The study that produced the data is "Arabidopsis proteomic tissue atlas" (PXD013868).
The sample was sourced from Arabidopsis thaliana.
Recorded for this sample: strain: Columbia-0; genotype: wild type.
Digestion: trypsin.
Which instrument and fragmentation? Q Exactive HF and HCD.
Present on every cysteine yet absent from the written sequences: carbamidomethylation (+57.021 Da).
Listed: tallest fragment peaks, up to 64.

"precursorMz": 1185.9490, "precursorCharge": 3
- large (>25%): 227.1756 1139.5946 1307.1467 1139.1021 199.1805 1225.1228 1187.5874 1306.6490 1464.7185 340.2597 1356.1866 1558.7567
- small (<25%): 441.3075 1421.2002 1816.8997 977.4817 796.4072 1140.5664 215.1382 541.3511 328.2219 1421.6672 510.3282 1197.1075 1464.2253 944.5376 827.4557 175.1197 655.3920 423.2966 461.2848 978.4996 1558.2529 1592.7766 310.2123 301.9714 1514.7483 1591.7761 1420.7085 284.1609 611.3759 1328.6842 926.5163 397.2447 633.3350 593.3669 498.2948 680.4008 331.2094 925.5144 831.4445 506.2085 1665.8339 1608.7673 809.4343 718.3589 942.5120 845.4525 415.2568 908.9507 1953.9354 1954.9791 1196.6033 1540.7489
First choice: ILLTSTSEVYGDPLIHPQPESYW[+3.9949]GNVNPIGVR, 0.85
Mods: oxidation to kynurenine on W23 | Theoretical neutral mass: 3554.8045 Da | Matched intensity: 86% | Bonds covered: 20 of 31 | Precursor neutral mass: 3554.825 Da | Order taken from the database: P13-I15, P17-Q18, P19-S21, Y22-W23, G24-V26, P28-I29, G30-V31
What each peak is: 227.1756 (b2); 1139.5946 (b21^2+); 1307.1467 (b23-18^2+); 1139.1021 (y20^2+); 199.1805 (a2); 1225.1228 (y22^2+); 1187.5874 (y21-18^2+); 1306.6490 (y23^2+); 1464.7185 (y26^2+ isotope); 340.2597 (b3); 1356.1866 (y24^2+); 1558.7567 (y28^2+ isotope); 441.3075 (b4); 1421.2002 (y25^2+ isotope); 1816.8997 (y16); 977.4817 (y17^2+); 796.4072 (y14^2+); 215.1382 (int. LT); 541.3511 (y5); 328.2219 (int. LLT); 510.3282 (b5-18); 1197.1075 (y21^2+ isotope); 1464.2253 (y26^2+); 944.5376 (b9); 827.4557 (b8-18); 175.1197 (y1); 655.3920 (y6); 423.2966 (b4-18); 461.2848 (int. PLIH); 1558.2529 (y28^2+); 1592.7766 (y14 isotope); 310.2123 (int. LLT-18); 1514.7483 (y27^2+); 1591.7761 (y14); 1420.7085 (y25^2+); 611.3759 (b6-18); 926.5163 (b9-18); 331.2094 (y3); 925.5144 (y9); 1608.7673 (y29^2+); 845.4525 (b8); 415.2568 (int. LLTS); 908.9507 (y16^2+); 1953.9354 (y17); 1196.6033 (y21^2+)